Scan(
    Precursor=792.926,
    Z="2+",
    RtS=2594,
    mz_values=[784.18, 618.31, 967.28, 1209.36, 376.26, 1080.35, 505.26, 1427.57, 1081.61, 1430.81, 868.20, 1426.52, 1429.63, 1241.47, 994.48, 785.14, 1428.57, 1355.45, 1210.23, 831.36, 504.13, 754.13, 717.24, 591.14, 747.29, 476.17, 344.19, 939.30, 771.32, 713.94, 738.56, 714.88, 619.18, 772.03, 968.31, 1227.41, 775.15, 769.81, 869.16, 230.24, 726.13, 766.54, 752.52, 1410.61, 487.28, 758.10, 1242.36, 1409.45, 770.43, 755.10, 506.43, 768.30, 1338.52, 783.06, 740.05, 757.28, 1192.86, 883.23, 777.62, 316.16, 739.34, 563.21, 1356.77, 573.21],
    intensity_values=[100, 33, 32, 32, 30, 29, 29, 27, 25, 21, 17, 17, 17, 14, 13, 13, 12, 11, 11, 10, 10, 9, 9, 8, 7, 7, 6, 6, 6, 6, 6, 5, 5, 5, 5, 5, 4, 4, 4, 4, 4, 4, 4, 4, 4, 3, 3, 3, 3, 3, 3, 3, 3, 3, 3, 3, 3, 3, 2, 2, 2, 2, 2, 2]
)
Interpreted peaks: a1 at 316.16, b1 at 344.19, y1 at 376.26, a2 at 476.17, b2 at 504.13, y2 at 505.26, y2 13C at 506.43, a3 at 563.21, b3-H2O at 573.21, b3 at 591.14, y3 at 618.31, y3 13C at 619.18, y4 at 717.24, b4 at 754.13, b4 13C at 755.10, precursor-H2O^2 at 784.18, y5 at 831.36, b5 at 868.20, b5 13C at 869.16, a6 at 939.30, b6 at 967.28, b6 13C at 968.31, y6 at 994.48, b7 at 1080.35, y7 at 1081.61, b8 at 1209.36, b8 13C at 1210.23, y8 at 1241.47, y8 13C at 1242.36
Proposed sequence: [TMT6plex]-NC[Carbamidomethyl]SYNVIEK[TMT6plex] - 99%
Chemical formula: C63[13C]8H115N15[15N]2O21S
Theoretical neutral mass: 1583.8383 Da
Share of listed intensity explained: 67%
Backbone bonds with an ion: 8 of 8
From protein: F-box only protein 30 (Fbxo30, Q8BJL1)
Position in protein: 707-715
Residues the ladder does not order: none

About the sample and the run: Origin (species): Mus musculus. The digesting enzyme was trypsin. Fragmentation: CID. The fragment scans are low resolution (about ±0.5 m/z).